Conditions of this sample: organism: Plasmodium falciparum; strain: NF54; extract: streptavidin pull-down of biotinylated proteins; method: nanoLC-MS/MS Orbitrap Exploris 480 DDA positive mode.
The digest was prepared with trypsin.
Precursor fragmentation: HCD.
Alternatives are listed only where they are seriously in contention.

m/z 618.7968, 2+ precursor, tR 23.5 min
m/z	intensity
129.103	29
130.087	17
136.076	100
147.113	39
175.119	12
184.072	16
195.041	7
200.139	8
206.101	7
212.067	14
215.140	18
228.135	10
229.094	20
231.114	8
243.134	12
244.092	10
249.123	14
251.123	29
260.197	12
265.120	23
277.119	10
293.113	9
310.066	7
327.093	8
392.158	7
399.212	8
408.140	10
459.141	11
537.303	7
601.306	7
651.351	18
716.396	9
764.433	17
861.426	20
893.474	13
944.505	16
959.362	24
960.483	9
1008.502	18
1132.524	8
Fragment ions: 129.103 (y1-H2O), 130.087 (y1-NH3), 136.076 (Imm-Y), 147.113 (y1), 200.139 (int(LN-CO)), 212.067 (b2-NH3), 215.140 (int(EL-CO)), 228.135 (int(LN)), 229.094 (b2), 243.134 (int(EL)), 260.197 (y2), 327.093 (b3-NH3), 392.158 (int(NNY)), 537.303 (y4), 651.351 (y5), 764.433 (y6), 893.474 (y7), 1008.502 (y8)
Shortlist:
#1 NNDELNNYIK (0.99)
PTMs: none
Calculated monoisotopic mass: 1235.5782 Da
Precursor error: +0.7 ppm
Intensity explained: 57%
Bonds covered: 7 of 9
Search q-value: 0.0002